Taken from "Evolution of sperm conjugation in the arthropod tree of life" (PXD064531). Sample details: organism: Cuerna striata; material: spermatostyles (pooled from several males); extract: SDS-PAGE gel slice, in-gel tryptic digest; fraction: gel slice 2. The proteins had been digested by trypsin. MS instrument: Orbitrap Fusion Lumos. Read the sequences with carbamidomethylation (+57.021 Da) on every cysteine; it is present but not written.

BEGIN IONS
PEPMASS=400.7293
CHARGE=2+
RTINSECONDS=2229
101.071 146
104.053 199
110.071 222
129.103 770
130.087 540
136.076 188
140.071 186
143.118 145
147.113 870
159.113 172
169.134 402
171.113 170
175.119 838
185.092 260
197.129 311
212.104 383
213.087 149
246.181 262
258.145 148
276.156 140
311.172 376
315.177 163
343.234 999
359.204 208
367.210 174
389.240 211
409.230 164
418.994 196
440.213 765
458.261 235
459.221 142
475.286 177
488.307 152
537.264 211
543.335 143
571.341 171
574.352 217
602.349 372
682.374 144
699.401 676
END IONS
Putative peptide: TPNVLEK
Chance of being right: 99%
Elemental formula: C35H61N9O12
Theoretical neutral mass: 799.4440 Da
Explained intensity: 37%
Cleavages seen: 6 of 6
Neutral mass: 799.444 Da
Fragment annotation: 129.10 -> y1-H2O, 130.09 -> y1-NH3, 147.11 -> y1, 171.11 -> a2, 258.15 -> y2-H2O, 276.16 -> y2, 311.17 -> PNV internal, 389.24 -> y3, 488.31 -> y4, 602.35 -> y5, 682.37 -> y6-NH3, 699.40 -> y6